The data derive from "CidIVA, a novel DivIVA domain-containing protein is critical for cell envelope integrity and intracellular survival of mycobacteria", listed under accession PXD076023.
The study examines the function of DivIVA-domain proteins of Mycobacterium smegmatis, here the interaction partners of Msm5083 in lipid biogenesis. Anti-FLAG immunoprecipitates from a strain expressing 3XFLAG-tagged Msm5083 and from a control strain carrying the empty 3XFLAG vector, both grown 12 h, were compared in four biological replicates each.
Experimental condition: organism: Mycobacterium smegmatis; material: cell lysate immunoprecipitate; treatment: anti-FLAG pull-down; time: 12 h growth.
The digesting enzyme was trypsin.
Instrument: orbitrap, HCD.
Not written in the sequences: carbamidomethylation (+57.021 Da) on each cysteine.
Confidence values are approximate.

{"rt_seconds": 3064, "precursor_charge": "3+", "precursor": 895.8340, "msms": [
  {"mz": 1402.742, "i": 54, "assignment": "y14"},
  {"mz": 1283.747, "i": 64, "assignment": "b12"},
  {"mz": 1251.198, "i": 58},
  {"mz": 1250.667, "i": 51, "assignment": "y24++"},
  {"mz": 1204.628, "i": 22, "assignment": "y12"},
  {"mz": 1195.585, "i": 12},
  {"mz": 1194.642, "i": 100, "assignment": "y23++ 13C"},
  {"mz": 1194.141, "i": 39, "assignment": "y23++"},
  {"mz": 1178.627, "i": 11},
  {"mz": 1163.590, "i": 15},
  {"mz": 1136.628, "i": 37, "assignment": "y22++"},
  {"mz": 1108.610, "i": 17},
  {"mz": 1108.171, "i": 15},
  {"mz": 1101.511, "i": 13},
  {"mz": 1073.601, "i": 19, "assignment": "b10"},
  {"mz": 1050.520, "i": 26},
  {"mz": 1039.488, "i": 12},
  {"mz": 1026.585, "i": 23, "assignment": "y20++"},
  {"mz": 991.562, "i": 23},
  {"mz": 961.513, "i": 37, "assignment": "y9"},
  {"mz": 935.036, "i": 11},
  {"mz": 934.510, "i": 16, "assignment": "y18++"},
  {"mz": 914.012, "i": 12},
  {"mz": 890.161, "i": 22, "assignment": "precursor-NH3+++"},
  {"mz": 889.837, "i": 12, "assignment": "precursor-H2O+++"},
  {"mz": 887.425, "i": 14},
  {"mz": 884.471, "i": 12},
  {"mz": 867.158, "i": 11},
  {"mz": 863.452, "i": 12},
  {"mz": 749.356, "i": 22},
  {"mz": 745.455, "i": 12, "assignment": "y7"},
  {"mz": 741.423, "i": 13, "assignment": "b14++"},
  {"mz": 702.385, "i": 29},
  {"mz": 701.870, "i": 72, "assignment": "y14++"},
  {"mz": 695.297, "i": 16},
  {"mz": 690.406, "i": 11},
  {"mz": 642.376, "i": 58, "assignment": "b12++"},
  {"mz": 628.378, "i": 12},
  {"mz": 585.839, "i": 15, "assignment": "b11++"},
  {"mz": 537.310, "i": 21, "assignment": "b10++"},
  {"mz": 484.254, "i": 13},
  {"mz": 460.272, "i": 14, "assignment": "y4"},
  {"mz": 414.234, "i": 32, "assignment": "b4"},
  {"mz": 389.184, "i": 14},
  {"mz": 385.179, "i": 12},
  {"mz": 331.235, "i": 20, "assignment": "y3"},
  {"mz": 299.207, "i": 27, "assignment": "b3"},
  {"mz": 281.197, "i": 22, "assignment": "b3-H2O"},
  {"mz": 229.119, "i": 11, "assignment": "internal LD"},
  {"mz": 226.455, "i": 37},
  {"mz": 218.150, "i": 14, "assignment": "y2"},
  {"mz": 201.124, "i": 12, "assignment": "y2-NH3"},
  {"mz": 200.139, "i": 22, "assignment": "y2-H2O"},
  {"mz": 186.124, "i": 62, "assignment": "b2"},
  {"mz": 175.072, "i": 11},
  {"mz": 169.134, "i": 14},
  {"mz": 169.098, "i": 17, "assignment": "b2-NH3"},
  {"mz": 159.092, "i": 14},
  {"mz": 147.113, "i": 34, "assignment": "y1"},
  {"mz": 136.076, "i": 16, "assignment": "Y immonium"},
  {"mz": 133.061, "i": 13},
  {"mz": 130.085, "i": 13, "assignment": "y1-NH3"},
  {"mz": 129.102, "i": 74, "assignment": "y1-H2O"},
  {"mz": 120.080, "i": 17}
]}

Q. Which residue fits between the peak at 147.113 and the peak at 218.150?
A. gap=71.037; residue=alanine (A); residue mass=71.037

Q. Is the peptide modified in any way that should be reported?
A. Modifications to report: none.

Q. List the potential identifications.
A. GKLDGYALRVPIPTGSVTDLTAELAK - 0.99

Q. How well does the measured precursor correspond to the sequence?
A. Calculation gives m/z 895.8322, hence an error of +2.0 ppm.